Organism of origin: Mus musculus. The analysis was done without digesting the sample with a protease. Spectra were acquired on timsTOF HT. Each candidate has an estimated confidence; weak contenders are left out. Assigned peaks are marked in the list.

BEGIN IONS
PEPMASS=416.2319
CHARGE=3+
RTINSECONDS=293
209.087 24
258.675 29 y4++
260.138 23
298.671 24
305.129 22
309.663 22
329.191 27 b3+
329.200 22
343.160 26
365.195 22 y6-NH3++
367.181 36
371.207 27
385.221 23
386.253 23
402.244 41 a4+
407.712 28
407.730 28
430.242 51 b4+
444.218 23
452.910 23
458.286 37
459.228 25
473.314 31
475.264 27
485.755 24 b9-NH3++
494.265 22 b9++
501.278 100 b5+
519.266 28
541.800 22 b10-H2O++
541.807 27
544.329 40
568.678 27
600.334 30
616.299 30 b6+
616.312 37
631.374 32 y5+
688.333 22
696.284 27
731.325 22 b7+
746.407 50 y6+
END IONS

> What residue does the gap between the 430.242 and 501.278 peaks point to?
The two peaks differ by 71.036; this matches alanine (A), residue mass 71.037.

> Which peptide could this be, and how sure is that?
- RTATADDKKLQ [0.99]

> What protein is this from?
Transcription factor BTF3 (Btf3, Q64152), residues 77 to 87 (not unique: other genes encoding it, 1).